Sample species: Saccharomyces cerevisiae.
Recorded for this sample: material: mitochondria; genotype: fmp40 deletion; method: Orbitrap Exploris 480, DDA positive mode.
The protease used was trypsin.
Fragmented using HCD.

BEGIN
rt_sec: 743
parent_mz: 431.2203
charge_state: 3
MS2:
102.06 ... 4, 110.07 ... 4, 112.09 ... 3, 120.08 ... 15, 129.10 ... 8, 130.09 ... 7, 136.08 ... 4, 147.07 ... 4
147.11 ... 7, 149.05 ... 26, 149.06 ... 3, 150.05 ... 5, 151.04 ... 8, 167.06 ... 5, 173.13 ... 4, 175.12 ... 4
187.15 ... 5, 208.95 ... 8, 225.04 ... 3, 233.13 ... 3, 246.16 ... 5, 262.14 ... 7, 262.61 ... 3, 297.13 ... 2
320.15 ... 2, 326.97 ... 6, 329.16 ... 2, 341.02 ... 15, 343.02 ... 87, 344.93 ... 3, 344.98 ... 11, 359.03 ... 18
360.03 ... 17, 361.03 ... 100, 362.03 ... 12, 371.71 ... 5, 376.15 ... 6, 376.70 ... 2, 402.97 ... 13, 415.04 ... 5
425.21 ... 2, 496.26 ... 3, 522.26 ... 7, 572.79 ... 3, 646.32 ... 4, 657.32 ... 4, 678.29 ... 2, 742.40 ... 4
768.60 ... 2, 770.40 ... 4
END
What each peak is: y1 = 147.11; y2 = 262.14; y3 = 425.21; y4 = 522.26; y9++ = 572.79; b5 = 657.32; b5++ = 329.16; b6 = 770.40; y1-H2O = 129.10; y1-NH3 = 130.09; b5-H2O++ = 320.15; b6-H2O++ = 376.70; a6 = 742.40; imm E = 102.06; imm H = 110.07; imm R-NH3 = 112.09; imm F = 120.08; imm Y = 136.08
Interpretation: FHRESIPYDK (prob. 90%)
Modified residues: none; Chemical formula: C59H86N16O17; Precursor mass error: +2.6 ppm; Intensity explained: 19%; Bonds covered: 6 of 9; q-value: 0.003; From protein: Succinate--CoA ligase [ADP-forming] subunit alpha, mitochondrial (LSC1, P53598); Residues: 17-26; Precursor neutral mass: 1290.639 Da; Specificity: one end was not made by the enzyme